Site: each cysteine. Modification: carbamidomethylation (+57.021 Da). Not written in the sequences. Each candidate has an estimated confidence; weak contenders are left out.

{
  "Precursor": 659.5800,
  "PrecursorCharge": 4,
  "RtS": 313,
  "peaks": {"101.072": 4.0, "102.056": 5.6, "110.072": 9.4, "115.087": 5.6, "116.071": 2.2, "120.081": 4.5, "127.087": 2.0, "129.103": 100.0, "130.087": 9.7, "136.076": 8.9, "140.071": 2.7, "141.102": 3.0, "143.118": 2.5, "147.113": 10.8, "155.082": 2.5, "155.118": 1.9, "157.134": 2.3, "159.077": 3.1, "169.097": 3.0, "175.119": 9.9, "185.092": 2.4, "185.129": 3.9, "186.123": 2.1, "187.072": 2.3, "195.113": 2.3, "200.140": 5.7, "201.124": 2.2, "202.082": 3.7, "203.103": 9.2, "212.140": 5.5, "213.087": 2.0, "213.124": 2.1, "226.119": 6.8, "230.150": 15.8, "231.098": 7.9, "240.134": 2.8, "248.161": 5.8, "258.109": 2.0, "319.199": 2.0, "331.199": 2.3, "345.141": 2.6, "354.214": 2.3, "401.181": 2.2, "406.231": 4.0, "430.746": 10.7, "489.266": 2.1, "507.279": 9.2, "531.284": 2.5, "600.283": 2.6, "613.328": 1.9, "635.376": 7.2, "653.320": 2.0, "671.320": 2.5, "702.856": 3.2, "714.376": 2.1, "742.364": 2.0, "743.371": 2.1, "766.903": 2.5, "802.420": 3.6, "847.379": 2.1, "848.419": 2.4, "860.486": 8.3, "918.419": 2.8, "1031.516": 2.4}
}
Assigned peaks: 147.11 (y1+) | 248.16 (y2+) | 319.20 (y3+) | 406.23 (y4+) | 507.28 (y5+) | 635.38 (y6+) | 860.49 (y8+) | 430.75 (y8++) | 531.28 (y10++) | 653.32 (y12++) | 702.86 (y13++) | 766.90 (y14++) | 802.42 (y15++) | 230.15 (b2+) | 331.20 (b3+) | 847.38 (b8+) | 918.42 (b9+) | 129.10 (y1-H2O+) | 130.09 (y1-NH3+) | 116.07 (y2-NH3++) | 489.27 (y5-H2O+) | 212.14 (b2-H2O+) | 213.12 (b2-NH3+) | 258.11 (int. GEA) | 345.14 (int. TEN) | 354.21 (int. PQK) | 613.33 (int. PQKTSA) | 101.07 (imm. Q) | 102.06 (imm. E)
Likeliest peptide: TKTENSGEALAKVEDSNPQKTSATK picked at isotope +1
Conf.: probable
Not ruled out: none in contention
Theoretical neutral mass: 2633.3144 Da
Share of listed intensity explained: 64%
Cleavages seen: 16 of 24
Protein's organism: Homo sapiens

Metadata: Sample from Homo sapiens. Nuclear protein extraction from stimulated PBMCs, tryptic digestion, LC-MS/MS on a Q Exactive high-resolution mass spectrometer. Experimental condition: material: peripheral blood mononuclear cells; treatment: inflammatory stimulation; extract: nuclear proteins; method: Q Exactive LC-MS/MS. The digesting enzyme was trypsin. Tandem mass spectra were obtained by HCD.